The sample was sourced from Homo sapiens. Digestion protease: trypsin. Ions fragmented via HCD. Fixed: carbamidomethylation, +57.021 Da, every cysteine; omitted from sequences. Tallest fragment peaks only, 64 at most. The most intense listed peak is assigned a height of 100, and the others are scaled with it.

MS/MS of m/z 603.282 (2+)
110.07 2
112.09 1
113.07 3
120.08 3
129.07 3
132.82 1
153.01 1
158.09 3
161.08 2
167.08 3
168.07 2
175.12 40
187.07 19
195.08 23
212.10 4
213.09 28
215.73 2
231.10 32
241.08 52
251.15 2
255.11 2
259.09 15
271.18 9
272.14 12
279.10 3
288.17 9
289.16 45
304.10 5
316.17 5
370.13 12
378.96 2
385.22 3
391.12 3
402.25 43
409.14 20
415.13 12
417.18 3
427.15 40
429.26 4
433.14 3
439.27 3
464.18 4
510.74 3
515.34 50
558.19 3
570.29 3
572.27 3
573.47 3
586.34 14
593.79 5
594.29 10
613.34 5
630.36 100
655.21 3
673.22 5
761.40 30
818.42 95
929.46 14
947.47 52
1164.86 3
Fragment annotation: 175.12 y1 | 289.16 y2 | 402.25 y3 | 515.34 y4 | 630.36 y5 | 761.40 y6 | 818.42 y7 | 947.47 y8 | 259.09 b2 | 158.09 y1-NH3 | 272.14 y2-NH3 | 385.22 y3-NH3 | 613.34 y5-NH3 | 929.46 y8-H2O | 241.08 b2-H2O | 370.13 b3-H2O | 427.15 b4-H2O | 558.19 b5-H2O | 673.22 b6-H2O | 231.10 a2 | 187.07 internal EG | 304.10 internal GMD | 417.18 internal GMDL | 433.14 internal EGMD | 112.09 imm R-NH3
Interpretation: Q(deam)EEGMDLINR, probability 99%
Molecular formula: C48H80N14O20S; Calculated monoisotopic mass: 1204.5394 Da; Explained intensity: 77%; From protein: PPP2R1A-PPP2R2A-interacting phosphatase regulator 1 (PABIR1, Q96E09); Position in protein: 90-99; Protein's organism: Homo sapiens; Residues the ladder does not order: Q1-E2